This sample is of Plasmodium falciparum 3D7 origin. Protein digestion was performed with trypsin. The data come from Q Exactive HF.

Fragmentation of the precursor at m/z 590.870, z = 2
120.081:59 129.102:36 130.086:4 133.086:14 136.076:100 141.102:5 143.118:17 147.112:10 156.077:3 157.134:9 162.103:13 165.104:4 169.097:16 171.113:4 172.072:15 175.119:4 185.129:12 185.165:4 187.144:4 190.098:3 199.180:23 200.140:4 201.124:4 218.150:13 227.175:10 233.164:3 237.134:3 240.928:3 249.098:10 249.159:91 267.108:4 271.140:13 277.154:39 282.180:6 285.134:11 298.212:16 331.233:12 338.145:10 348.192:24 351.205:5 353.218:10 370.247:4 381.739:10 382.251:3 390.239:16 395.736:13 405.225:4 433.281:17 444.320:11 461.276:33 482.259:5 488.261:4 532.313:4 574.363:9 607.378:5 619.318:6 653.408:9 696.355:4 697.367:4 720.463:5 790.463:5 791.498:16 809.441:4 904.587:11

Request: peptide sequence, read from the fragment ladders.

For precursor m/z 590.870 and charge 2+: neutral mass 1179.725 Da.

y series, reading in from the C-terminus, initial value water plus a proton (19.018):
y1 147.112: +128.094 = K
y2 218.150: +71.038 = A
y3 331.233: +113.083 = L/I
y4 444.320: +113.087 = L/I
y5 607.378: +163.058 = Y
y6 720.463: +113.085 = L/I
y7 791.498: +71.035 = A
y8 904.587: +113.089 = L/I
Remainder from the last y ion to MH+: 276.15 = a gap that could be L/I + Y

b series, read from the N-terminus, beginning at a proton (1.007):
b2 277.154: +276.147 = a gap that could be L/I + Y
b3 390.239: +113.085 = L/I
b4 461.276: +71.037 = A
b5 574.363: +113.087 = L/I

What the steps support is {276.147}LALYLLAK; they leave the rest open. Leu and Ile weigh the same, so both are written L.

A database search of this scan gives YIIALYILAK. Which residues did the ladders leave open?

276.147: YI, 276.147 by calculation
Whole peptide: calculated 1179.727 Da, measured 1179.725.

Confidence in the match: 0.99
Annotated peaks: 136.076 immonium Y, 249.159 a2, 277.154 b2, 129.102 y1-18, 461.276 b4, 348.192 internal ALY, 199.180 internal II-28, 433.281 a4, 298.212 internal IIA, 791.498 y7, 390.239 b3, 218.150 y2, 331.233 y3, 185.129 internal IA, 444.320 y4, 904.587 y8, 227.175 internal II, 147.112 y1, 574.363 b5, 157.134 internal IA-28, 607.378 y5, 720.463 y6, 201.124 y2-17, 200.140 y2-18, 130.086 y1-17